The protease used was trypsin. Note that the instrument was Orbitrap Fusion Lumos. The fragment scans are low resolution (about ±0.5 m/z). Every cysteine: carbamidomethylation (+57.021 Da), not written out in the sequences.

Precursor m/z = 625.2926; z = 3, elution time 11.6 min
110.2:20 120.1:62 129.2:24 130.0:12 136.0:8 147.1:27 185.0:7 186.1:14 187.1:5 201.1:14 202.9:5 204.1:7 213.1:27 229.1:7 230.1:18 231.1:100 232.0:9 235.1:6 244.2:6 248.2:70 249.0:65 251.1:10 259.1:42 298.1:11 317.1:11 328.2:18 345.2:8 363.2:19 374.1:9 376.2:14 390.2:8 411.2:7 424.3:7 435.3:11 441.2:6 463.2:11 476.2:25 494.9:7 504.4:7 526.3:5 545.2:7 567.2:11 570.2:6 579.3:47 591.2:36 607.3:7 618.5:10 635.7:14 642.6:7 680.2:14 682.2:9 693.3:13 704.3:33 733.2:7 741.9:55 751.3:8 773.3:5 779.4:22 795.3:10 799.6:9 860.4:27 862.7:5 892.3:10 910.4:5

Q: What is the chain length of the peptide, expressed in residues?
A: Its length is 16 residues.

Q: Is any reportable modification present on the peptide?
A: No.

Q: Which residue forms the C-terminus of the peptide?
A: Lysine, symbol K.

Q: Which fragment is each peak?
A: 147.1 -> y_1 +K; 248.2 -> y_2 +T; 363.2 -> y_3 +D; 476.2 -> y_4 +L; 591.2 -> y_5 +D; 704.3 -> y_6 +I; 860.4 -> y_8 +GV; 579.3 -> y_10++ +HC; 635.7 -> y_11++ +I; 693.3 -> y_12++ +D; 741.9 -> y_13++ +P; 799.6 -> y_14++ +D; 230.1 -> y_2-H2O; 231.1 -> y_2-NH3; 345.2 -> y_3-H2O; 570.2 -> y_10-H2O++; 259.1 -> b_2-H2O; 374.1 -> b_3-H2O; 110.2 -> imm. H; 120.1 -> imm. F

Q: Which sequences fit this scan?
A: EFDPDIHCGVIDLDTK
Confidence in the match: 0.99

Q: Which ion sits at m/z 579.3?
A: m/z: 579.3 | Ion: y_10++ | Description: the last 10 residues (HCGVIDLDTK), charge 2+

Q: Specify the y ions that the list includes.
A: y1, y2, y3, y4, y5, y6, y8, y10, y11, y12, y13 and y14.